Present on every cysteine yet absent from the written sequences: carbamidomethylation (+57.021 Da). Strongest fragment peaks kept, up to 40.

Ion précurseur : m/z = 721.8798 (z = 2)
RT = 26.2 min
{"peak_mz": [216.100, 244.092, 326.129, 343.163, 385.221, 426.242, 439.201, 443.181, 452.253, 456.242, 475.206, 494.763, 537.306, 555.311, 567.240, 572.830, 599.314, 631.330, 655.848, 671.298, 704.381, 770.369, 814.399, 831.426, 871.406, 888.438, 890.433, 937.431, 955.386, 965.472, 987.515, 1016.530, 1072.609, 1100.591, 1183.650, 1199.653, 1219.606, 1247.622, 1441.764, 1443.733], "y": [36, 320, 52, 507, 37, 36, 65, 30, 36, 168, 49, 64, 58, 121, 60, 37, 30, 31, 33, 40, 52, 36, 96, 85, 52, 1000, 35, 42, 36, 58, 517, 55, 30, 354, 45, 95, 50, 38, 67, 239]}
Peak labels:
| m/z | ion |
|---|---|
| 831.426 | y7 |
| 888.438 | y8 +G |
| 987.515 | y9 +V |
| 1100.591 | y10 +L |
| 1199.653 | y11 +V |
| 244.092 | b2 +NE |
| 343.163 | b3 +V |
| 456.242 | b4 +L |
| 555.311 | b5 +V |
| 814.399 | y7-NH3 |
| 871.406 | y8-NH3 |
| 655.848 | y12-H2O²⁺ |
| 326.129 | b3-NH3 |
| 537.306 | b5-H2O |
| 965.472 | b9-H2O |
| 216.100 | a2 |
Best candidate: NEVLVGQNEELAK - 90%
Modified residues: none
Theoretical neutral mass: 1441.7413 Da
Error: +2.6 ppm
Precursor neutral mass: 1441.745 Da
Peptide ends: one end was not made by the enzyme
Order not shown by the fragments: N1-E2, Q7-K13

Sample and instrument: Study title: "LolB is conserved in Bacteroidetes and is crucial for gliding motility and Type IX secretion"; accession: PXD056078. Species: Flavobacterium johnsoniae. The enzyme used for digestion was trypsin. Instrument | timsTOF Pro.